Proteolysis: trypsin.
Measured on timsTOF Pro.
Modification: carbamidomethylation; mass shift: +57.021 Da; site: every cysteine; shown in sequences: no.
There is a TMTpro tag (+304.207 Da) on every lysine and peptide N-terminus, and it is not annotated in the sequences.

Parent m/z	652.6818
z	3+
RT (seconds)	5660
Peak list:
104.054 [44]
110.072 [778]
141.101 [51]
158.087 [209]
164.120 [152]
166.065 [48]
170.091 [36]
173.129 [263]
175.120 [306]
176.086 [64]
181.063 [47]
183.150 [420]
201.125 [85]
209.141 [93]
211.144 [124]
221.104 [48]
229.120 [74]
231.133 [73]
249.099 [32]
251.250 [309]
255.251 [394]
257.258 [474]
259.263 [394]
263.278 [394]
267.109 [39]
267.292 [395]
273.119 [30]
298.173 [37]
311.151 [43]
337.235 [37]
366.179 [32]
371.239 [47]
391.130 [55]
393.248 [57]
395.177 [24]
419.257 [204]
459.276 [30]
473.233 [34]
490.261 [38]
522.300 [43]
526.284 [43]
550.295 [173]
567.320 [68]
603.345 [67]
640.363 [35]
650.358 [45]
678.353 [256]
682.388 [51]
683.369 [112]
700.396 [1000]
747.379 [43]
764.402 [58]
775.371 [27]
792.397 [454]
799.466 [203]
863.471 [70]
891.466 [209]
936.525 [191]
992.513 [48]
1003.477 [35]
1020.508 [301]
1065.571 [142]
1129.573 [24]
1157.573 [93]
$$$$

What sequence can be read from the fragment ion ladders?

In neutral form, the 3+ precursor at m/z 652.6818 has a mass of 1955.024 Da.

Stepping through the y ions from the C-terminus, beginning from water plus a proton (19.018):
y1 175.120: +156.102 = R
y? 490.261: +315.141 = perhaps E + W (order unknown)
y? 603.345: +113.084 = L/I
y? 700.396: +97.051 = P
y? 799.466: +99.070 = V
y? 936.525: +137.059 = H
y? 1065.571: +129.046 = E
Spacing between the final y ion and MH+: 890.46 = unidentified residues

b ladder as read from the N-terminus, with a proton (1.007) as the base:
b1 419.257: +418.250 = N with the terminal +304.21
b2 550.295: +131.038 = M
b3 678.353: +128.058 = Q
b4 792.397: +114.044 = N
b5 891.466: +99.069 = V
b6 1020.508: +129.042 = E
b7 1157.573: +137.065 = H

Putting the steps together: NMQNVEHVPL[315.141]R. This is not a full sequence. Mass does not tell L from I, so L stands for either.

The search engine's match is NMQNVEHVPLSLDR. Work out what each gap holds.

- SLD: calculated 315.143, observed 315.141
Its calculated mass is 1955.022 Da, and the precursor gives 1955.024.

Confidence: confident, 99%
Peak annotations:
- y6, 700.396
- H immonium, 110.072
- b4, 792.397
- internal PL-CO, 183.150
- y1, 175.120
- b6, 1020.508
- internal LS-CO, 173.129
- b3, 678.353
- b5, 891.466
- b1, 419.257
- y7, 799.466
- y8, 936.525
- b2, 550.295
- y9, 1065.571
- internal PL, 211.144
- y6-NH3, 683.369
- b7, 1157.573
- internal LS, 201.125
- internal VE, 229.120
- a5, 863.471
- y5, 603.345
- a4, 764.402
- y6-H2O, 682.388
- a6, 992.513
- a3, 650.358
- M immonium, 104.054
- internal PLSLD, 526.284
- a2, 522.300
- internal EH, 267.109
- y4, 490.261
- internal PLS, 298.173
- b6-NH3, 1003.477
- y4-NH3, 473.233
- internal EH-H2O, 249.099
- internal VEH, 366.179
- y2-NH3, 273.119
- b4-NH3, 775.371
- a7, 1129.573